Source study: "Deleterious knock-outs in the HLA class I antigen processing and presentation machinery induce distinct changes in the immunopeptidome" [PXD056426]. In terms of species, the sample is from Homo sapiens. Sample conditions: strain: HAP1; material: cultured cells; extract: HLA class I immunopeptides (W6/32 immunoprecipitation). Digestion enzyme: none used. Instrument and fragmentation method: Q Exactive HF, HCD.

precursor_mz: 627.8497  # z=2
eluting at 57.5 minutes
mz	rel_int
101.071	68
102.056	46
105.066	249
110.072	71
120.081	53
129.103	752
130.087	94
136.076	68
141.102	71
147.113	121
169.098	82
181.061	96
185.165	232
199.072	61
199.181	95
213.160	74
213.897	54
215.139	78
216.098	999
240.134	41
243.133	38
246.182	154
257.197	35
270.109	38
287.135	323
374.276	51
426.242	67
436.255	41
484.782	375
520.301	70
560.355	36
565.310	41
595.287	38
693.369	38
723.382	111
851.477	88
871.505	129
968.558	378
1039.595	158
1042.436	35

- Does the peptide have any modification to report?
  None.

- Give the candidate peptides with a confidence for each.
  {"SQAPPDVWKKV": 0.99}

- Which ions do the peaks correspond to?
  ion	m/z
Q immonium	101.071
internal-AP-CO	141.102
internal-AP	169.098
b2-NH3+	199.072
b2+	216.098
y2+	246.182
internal-KK	257.197
b3-NH3+	270.109
b3+	287.135
y3+	374.276
y7++	436.255
y8++	484.782
y9++	520.301
y4+	560.355
internal-PPDVW	595.287
internal-PPDVWK	723.382
y7+	871.505
y8+	968.558
y9+	1039.595

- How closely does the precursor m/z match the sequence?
  Compared with the calculated m/z (627.8457), the error amounts to +6.4 ppm.